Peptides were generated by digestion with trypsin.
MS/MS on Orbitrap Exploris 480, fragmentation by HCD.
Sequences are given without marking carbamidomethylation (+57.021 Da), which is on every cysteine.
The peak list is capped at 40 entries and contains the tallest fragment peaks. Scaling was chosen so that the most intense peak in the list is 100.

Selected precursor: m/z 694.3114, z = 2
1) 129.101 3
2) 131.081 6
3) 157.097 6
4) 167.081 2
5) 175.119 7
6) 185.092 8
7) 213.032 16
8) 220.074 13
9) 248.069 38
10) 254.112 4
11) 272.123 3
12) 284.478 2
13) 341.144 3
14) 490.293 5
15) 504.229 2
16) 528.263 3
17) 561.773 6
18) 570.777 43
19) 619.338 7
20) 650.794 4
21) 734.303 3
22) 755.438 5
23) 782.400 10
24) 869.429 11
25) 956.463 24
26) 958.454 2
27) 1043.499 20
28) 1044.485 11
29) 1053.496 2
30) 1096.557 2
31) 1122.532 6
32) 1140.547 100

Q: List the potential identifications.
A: SCPSSSYETTLR
Confidence: near certain

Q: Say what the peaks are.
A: y10 (1140.547); y10 2+ (570.777); b2 (248.069); y8 (956.463); y9 (1043.499); a2 (220.074); y7 (869.429); y6 (782.400); int. PS (185.092); y5 (619.338); y1 (175.119); y10-H2O 2+ (561.773); int. PS-CO (157.097); y10-H2O (1122.532); y4 (490.293); int. PSS-H2O (254.112); y11 2+ (650.794); int. PSS (272.123); int. PS-H2O (167.081)

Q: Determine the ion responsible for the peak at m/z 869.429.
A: The signal at m/z 869.429 is annotated y7: the last 7 residues (SYETTLR), charge 1+.

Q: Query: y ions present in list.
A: y1, y4, y5, y6, y7, y8, y9, y10 and y11.

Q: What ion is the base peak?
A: That's y10 at m/z 1140.547, in other words the last 10 residues (PSSSYETTLR), charge 1+.

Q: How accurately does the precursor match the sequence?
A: The calculated m/z is 694.3115, so the error is -0.2 ppm.